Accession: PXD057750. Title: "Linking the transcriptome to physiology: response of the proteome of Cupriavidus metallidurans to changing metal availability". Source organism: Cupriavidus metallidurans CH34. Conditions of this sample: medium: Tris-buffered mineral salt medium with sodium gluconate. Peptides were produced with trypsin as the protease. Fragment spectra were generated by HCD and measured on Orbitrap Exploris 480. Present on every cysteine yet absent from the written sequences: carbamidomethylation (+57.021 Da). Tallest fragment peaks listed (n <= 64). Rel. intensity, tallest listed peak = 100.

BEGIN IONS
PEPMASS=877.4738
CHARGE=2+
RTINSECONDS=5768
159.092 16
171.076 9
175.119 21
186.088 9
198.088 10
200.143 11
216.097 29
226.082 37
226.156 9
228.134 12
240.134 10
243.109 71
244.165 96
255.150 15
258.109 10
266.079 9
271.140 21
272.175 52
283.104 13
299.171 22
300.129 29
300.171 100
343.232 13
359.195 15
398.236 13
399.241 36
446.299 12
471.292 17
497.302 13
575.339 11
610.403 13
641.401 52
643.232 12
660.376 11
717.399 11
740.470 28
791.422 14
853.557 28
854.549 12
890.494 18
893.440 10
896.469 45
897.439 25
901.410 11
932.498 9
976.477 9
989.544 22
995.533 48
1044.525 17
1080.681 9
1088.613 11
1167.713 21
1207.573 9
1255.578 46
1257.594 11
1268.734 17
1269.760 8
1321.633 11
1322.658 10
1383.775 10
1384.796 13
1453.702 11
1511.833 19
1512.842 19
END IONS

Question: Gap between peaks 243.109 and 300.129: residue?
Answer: The distance between the peaks is 57.020, which fits the residue mass of glycine (G), 57.021.

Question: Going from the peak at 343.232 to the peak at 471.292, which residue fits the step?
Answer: Peak-to-peak difference 128.060; matches glutamine (Q), residue mass 128.059.

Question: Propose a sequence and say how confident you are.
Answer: NQGADTSNILVGIQVPK, probability 99%

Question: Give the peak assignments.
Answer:
mz,ion
244.165,y2
343.232,y3
471.292,y4
641.401,y6
740.470,y7
853.557,y8
1080.681,y10
1167.713,y11
1268.734,y12
1383.775,y13
1511.833,y15
243.109,b2
300.129,b3
901.410,b9
226.156,y2-H2O
226.082,b2-NH3
283.104,b3-NH3
299.171,int GIQ
398.236,int VGIQ
1512.842,y15 isotope

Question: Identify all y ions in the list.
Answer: y2, y3, y4, y6, y7, y8, y10, y11, y12, y13 and y15.